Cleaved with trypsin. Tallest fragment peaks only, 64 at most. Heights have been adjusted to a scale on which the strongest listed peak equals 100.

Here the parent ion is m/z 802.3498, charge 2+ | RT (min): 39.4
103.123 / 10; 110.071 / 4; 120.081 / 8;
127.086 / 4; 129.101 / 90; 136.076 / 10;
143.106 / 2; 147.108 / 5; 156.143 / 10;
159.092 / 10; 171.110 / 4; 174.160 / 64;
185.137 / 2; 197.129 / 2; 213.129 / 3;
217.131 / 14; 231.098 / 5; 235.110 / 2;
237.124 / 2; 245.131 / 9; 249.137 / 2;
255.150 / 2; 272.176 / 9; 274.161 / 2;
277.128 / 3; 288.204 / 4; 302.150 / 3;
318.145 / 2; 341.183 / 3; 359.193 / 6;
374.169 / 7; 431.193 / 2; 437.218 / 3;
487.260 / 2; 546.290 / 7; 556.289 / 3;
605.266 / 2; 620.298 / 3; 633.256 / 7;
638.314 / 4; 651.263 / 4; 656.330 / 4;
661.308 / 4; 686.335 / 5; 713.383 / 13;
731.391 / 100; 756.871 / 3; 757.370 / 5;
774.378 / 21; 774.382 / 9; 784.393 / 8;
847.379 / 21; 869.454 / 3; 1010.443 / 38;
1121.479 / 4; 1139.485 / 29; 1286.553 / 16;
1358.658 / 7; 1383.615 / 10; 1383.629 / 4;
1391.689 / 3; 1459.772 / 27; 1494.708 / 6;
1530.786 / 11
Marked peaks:
m/z 288.204: y2
m/z 546.290: y4
m/z 847.379: y7
m/z 1010.443: y8
m/z 1139.485: y9
m/z 1286.553: y10
m/z 1383.615: y11
m/z 318.145: b3
m/z 1121.479: y9-H2O
m/z 302.150: int. GPF
m/z 374.169: int. PFE
m/z 431.193: int. GPFE
m/z 120.081: imm(F)
m/z 136.076: imm(Y)
Likeliest peptide: YGPFEYDADEELR - very strong
Mods: none | Elemental formula: C72H98N16O26 | Calculated monoisotopic mass: 1602.6838 Da | Matched intensity: 23% | Bond coverage: 7 of 12 | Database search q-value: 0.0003 | Neutral mass: 1602.685 Da | Order not fixed by the main ion series: Y1-G2, D7-D9, L12-R13